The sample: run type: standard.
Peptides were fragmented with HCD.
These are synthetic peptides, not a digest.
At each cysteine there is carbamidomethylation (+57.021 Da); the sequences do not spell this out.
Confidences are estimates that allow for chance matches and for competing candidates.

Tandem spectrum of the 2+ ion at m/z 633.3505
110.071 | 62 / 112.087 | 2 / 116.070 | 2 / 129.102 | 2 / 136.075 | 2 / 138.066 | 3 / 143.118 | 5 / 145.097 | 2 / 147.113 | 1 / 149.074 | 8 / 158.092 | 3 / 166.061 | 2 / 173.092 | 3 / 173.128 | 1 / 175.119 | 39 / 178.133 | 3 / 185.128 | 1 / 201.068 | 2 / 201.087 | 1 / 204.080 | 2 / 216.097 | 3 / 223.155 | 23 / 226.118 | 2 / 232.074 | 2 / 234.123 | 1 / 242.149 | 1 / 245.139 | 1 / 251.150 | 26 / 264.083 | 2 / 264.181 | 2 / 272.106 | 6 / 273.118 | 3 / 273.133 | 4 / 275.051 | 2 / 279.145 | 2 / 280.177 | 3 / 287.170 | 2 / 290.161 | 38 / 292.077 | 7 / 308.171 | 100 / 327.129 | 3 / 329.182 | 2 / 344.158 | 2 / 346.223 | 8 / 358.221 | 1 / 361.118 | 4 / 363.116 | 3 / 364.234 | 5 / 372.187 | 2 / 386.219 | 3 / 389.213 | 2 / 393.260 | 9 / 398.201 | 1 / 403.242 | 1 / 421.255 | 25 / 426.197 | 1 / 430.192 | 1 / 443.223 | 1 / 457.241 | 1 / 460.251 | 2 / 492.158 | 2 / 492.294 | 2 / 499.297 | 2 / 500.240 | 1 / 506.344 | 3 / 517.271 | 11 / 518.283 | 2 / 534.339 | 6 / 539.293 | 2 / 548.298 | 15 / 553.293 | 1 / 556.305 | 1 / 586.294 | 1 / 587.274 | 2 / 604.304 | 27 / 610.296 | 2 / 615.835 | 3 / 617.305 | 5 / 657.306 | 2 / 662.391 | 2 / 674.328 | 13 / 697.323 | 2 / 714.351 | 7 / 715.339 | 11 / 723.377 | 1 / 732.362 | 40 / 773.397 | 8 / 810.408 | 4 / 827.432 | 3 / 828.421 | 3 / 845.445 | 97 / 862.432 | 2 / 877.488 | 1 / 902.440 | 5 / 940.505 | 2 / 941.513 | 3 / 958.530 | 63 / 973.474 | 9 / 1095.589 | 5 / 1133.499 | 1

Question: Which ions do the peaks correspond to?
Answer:
175.119: y1
389.213: y3
460.251: y4
517.271: y5
604.304: y6
732.362: y7
845.445: y8
958.530: y9
1095.589: y10
548.298: y10^2+
308.171: b3
421.255: b4
534.339: b5
662.391: b6
877.488: b9
158.092: y1-17
273.118: y2-17
372.187: y3-17
443.223: y4-17
500.240: y5-17
586.294: y6-18
587.274: y6-17
714.351: y7-18
715.339: y7-17
827.432: y8-18
828.421: y8-17
539.293: y10-18^2+
290.161: b3-18
403.242: b4-18
143.118: a2
280.177: a3
393.260: a4
506.344: a5
216.097: internal QS
223.155: internal LH-28
242.149: internal LQ
251.150: internal LH
329.182: internal LQS
344.158: internal QSGA
364.234: internal LHL
492.294: internal HLLQ
110.071: immonium H
112.087: immonium R-17

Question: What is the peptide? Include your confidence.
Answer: GLHLLQSGAVDR
Confidence in the match: 99%

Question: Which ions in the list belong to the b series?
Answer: b3, b4, b5, b6 and b9.

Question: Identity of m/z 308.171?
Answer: The peak at m/z 308.171 is assigned to b3, which represents the first 3 residues (GLH), charge 1+.